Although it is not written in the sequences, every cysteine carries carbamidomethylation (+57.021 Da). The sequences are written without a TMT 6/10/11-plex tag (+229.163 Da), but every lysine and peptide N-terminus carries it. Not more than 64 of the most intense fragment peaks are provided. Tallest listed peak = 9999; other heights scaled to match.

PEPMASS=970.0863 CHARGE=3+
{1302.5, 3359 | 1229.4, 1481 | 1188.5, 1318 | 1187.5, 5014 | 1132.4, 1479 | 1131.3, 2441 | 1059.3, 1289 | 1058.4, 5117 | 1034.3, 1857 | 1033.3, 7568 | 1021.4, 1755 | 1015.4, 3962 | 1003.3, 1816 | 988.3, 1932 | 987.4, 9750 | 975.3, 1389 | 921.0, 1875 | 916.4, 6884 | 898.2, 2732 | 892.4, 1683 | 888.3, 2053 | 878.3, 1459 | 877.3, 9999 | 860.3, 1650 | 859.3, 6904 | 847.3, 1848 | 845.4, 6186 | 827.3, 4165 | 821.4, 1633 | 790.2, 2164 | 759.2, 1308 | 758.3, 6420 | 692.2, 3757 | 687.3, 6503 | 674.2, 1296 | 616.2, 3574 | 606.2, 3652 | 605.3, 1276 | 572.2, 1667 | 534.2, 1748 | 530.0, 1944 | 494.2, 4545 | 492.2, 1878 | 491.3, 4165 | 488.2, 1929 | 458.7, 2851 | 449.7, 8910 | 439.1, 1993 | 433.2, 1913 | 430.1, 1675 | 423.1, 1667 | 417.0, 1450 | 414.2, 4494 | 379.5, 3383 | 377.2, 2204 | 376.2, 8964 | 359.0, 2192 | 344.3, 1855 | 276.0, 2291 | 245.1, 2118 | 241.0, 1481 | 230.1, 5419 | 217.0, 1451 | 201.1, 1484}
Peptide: EEQAASAAAEDTCDVGVSS(+79.97)DDDK
P(correct): 90%
Other candidates: EEQAASAAAEDTCDVGVS(+79.97)SDDDK 5%
The peaks do not settle the modification site.
Modified residues: phosphorylation on S19
Elemental formula: C107[13C]8H185N28[15N]2O53PS
Calculated monoisotopic mass: 2907.2371 Da
Precursor mass error: +0.0 ppm
Bond coverage: 16 of 22
Species: Homo sapiens
Order not fixed by the main ion series: T12-V15, G16-V17, S18-D20
Peak labels for the first candidate:
{1302.5, 3359 <b11> | 1229.4, 1481 <n/a> | 1188.5, 1318 <b10 iso1> | 1187.5, 5014 <b10> | 1132.4, 1479 <y8 iso1> | 1131.3, 2441 <y8> | 1059.3, 1289 <b9 iso1> | 1058.4, 5117 <b9> | 1034.3, 1857 <y8-H3PO4 iso1> | 1033.3, 7568 <y8-H3PO4> | 1021.4, 1755 <n/a> | 1015.4, 3962 <n/a> | 1003.3, 1816 <n/a> | 988.3, 1932 <b8 iso1> | 987.4, 9750 <b8> | 975.3, 1389 <y6> | 921.0, 1875 <n/a> | 916.4, 6884 <b7> | 898.2, 2732 <n/a> | 892.4, 1683 <n/a> | 888.3, 2053 <y5 or a7> | 878.3, 1459 <n/a> | 877.3, 9999 <y6-H3PO4 or y14-H3PO4++> | 860.3, 1650 <n/a> | 859.3, 6904 <n/a> | 847.3, 1848 <n/a> | 845.4, 6186 <b6> | 827.3, 4165 <b6-H2O> | 821.4, 1633 <n/a> | 790.2, 2164 <y5-H3PO4> | 759.2, 1308 <b5 iso1> | 758.3, 6420 <b5> | 692.2, 3757 <n/a> | 687.3, 6503 <b4> | 674.2, 1296 <n/a> | 616.2, 3574 <b3> | 606.2, 3652 <y3> | 605.3, 1276 <n/a> | 572.2, 1667 <n/a> | 534.2, 1748 <n/a> | 530.0, 1944 <n/a> | 494.2, 4545 <n/a> | 492.2, 1878 <y2 iso1> | 491.3, 4165 <y2> | 488.2, 1929 <b2> | 458.7, 2851 <b7++> | 449.7, 8910 <n/a> | 439.1, 1993 <y6-H3PO4++> | 433.2, 1913 <n/a> | 430.1, 1675 <n/a> | 423.1, 1667 <n/a> | 417.0, 1450 <n/a> | 414.2, 4494 <n/a> | 379.5, 3383 <n/a> | 377.2, 2204 <y1 iso1> | 376.2, 8964 <y1> | 359.0, 2192 <b1> | 344.3, 1855 <n/a> | 276.0, 2291 <n/a> | 245.1, 2118 <n/a> | 241.0, 1481 <n/a> | 230.1, 5419 <n/a> | 217.0, 1451 <n/a> | 201.1, 1484 <n/a>}

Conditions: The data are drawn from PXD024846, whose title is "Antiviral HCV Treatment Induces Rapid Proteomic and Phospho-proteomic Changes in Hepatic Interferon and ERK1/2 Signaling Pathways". Organism of origin: Homo sapiens. Recorded for this sample: material: liver biopsy; clinical group: chronic hepatitis C virus infection; treatment: before and after direct-acting antiviral therapy mixed in TMT plex. The spectra were recorded on Orbitrap Fusion. Fragment tolerance: 0.5 m/z.